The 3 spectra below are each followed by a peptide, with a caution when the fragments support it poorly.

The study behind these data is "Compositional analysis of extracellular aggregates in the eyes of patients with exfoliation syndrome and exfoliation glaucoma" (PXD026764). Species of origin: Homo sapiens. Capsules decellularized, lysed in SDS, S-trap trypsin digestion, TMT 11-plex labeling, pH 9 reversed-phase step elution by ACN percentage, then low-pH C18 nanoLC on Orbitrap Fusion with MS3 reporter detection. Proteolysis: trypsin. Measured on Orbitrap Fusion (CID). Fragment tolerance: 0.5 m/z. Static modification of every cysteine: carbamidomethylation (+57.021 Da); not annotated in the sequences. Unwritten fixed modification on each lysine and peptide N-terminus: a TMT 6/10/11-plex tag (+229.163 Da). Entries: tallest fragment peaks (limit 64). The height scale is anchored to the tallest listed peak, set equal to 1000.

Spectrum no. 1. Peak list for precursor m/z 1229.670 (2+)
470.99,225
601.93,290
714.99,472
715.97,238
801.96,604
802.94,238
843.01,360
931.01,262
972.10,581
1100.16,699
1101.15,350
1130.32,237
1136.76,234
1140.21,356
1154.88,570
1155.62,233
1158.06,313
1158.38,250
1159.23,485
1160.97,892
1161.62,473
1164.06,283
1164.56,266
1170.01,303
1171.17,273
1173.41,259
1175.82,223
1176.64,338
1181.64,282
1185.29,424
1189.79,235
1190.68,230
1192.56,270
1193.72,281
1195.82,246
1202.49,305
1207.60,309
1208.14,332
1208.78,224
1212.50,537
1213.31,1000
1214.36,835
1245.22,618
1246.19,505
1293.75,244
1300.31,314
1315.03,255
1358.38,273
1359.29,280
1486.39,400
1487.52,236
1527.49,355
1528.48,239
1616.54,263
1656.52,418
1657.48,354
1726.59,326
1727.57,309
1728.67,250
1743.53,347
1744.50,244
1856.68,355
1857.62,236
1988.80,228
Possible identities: {"LQMIQEQISNLEAQITDVR": "confident"}
Peak identities: 801.96 y7, 931.01 y8, 1158.38 y10, 1245.22 y11, 1358.38 y12, 1486.39 y13, 1743.53 y15, 1856.68 y16, 470.99 b2, 601.93 b3, 714.99 b4, 843.01 b5, 972.10 b6, 1100.16 b7, 1213.31 b8, 1300.31 b9, 1527.49 b11, 1656.52 b12, 1185.29 a8, 715.97 b4 M+1, 802.94 y7 M+1, 1101.15 b7 M+1, 1214.36 b8 M+1, 1246.19 y11 M+1, 1359.29 y12 M+1, 1487.52 y13 M+1, 1528.48 b11 M+1, 1657.48 b12 M+1, 1744.50 y15 M+1, 1857.62 y16 M+1

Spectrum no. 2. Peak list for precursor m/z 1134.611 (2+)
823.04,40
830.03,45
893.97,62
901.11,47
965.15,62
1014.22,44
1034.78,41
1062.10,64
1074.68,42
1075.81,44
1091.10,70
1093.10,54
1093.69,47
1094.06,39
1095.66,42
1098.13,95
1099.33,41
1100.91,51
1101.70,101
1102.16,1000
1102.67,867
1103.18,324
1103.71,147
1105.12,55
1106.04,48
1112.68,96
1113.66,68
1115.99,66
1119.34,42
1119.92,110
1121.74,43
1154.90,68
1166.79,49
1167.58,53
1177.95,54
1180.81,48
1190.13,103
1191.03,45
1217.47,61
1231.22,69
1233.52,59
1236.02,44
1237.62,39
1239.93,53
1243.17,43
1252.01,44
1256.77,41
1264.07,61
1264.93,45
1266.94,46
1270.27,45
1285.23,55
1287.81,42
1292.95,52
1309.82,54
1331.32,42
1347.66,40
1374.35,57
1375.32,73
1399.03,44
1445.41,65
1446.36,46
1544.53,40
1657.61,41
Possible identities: {"FSM[Oxidation]LVAAIQSAGLTETLN[Deamidated]R": "unlikely", "FSM[Oxidation]LVAAIQ[Deamidated]SAGLTETLNR": "unlikely"}
Peak identities (first sequence): 1190.13 y11, 1374.35 y13, 1445.41 y14, 1544.53 y15, 1657.61 y16, 823.04 b5, 965.15 b7, 1191.03 y11 M+1, 1446.36 y14 M+1

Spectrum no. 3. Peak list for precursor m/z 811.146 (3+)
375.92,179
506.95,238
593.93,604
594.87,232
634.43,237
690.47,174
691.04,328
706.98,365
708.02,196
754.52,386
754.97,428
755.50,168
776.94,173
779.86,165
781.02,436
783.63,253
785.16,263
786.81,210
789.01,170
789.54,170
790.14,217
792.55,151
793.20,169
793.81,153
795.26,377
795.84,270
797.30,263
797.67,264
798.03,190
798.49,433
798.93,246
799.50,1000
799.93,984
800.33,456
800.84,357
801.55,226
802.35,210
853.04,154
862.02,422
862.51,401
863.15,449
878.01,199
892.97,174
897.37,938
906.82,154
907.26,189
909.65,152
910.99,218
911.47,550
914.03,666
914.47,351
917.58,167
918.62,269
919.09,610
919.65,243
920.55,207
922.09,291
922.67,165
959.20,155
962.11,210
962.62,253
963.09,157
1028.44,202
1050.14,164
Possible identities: {"RVLQGLEIELQSQLSMK via the M+1 peak": "confident"}
Peak identities: 375.92 y1, 506.95 y2, 593.93 y3, 706.98 y4, 922.09 y6, 1050.14 y7, 634.43 b9^2, 691.04 b10^2, 754.97 b11^2, 798.49 b12^2, 862.02 b13^2, 919.09 b14^2, 962.62 b15^2, 594.87 y3 M+1, 708.02 y4 M+1